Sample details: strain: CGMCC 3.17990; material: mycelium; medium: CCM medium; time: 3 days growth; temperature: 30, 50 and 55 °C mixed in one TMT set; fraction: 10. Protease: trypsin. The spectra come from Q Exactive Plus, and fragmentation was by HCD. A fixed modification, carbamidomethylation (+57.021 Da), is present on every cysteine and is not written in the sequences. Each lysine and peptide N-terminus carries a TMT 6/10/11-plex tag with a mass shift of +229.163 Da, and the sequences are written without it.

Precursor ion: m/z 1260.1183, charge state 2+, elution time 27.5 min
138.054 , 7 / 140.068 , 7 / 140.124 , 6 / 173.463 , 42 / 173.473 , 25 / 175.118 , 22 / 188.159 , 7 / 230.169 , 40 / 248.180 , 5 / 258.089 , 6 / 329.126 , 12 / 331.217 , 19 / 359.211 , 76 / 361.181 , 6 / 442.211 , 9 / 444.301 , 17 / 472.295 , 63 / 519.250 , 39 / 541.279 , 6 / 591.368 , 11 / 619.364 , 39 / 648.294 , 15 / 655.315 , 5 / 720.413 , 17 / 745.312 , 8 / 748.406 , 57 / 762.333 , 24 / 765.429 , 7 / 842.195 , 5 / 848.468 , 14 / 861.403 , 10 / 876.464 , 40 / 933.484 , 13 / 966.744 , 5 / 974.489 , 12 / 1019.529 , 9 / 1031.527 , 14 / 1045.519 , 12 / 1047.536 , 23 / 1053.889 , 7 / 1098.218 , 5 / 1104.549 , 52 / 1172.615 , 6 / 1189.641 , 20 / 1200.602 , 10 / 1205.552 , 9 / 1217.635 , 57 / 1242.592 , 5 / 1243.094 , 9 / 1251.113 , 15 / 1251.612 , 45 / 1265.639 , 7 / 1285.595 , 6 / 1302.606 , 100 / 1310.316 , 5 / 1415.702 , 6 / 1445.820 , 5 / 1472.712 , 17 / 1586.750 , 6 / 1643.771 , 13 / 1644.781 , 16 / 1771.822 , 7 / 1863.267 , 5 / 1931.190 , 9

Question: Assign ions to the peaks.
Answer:
175.118	y1
361.181	y3
519.250	y5
648.294	y6
762.333	y7
861.403	y8
974.489	y9
1045.519	y10
1205.552	y11
1302.606	y12
1415.702	y13
1472.712	y14
1586.750	y15
1643.771	y16
1771.822	y17
359.211	b1
472.295	b2
619.364	b3
748.406	b4
876.464	b5
933.484	b6
1047.536	b7
1104.549	b8
1217.635	b9
745.312	y7-NH3
1200.602	b9-NH3
331.217	a1
444.301	a2
591.368	a3
720.413	a4
848.468	a5
1019.529	a7
1189.641	a9
1251.113	precursor-H2O^2
1251.612	precursor-NH3^2
258.089	int. PC
329.126	int. PCA
442.211	int. LPCA
541.279	int. PCALV
230.169	cleaved tag
1644.781	y16 isotope

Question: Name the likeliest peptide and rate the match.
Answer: EIFEQGNGLPCALVNEGTGER [99%]

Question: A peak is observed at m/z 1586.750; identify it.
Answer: The ion y15 accounts for m/z 1586.750: the last 15 residues (NGLPCALVNEGTGER), charge 1+.

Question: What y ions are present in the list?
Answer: y1, y3, y5, y6, y7, y8, y9, y10, y11, y12, y13, y14, y15, y16 and y17.